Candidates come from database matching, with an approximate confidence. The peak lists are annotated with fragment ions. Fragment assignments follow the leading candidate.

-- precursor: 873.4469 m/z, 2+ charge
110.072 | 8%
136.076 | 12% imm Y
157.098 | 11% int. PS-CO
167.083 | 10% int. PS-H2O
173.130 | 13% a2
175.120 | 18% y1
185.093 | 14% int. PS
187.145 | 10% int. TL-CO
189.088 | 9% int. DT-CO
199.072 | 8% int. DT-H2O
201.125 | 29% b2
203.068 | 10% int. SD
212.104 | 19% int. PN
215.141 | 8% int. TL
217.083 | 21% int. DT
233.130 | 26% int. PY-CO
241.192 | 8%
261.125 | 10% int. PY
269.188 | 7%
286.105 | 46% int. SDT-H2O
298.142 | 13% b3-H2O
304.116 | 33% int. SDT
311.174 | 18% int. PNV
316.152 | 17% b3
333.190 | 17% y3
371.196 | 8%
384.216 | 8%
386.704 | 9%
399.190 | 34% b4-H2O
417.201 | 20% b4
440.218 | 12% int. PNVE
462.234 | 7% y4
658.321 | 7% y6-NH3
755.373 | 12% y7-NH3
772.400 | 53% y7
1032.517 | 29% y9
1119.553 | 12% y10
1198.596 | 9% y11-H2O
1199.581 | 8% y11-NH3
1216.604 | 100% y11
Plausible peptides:
#1 LSDTLPSPYPNVEASR	99%
Molecular formula: C76H120N20O27 | Monoisotopic mass: 1744.8632 Da | Error: +9.2 ppm | Matched intensity: 94% | Backbone bonds with an ion: 10 of 15 | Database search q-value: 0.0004 | Protein match: Iso-1-cytochrome c (CSKR_100245, A0A8T1MK39) | Taxon: Clonorchis sinensis

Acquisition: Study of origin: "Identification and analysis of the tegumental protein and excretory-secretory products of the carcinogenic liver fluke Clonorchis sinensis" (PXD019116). Species in the dataset: Rattus norvegicus and Clonorchis sinensis. Experimental condition: time: adult stage. The protease used was trypsin. Data acquired on LTQ Orbitrap Elite.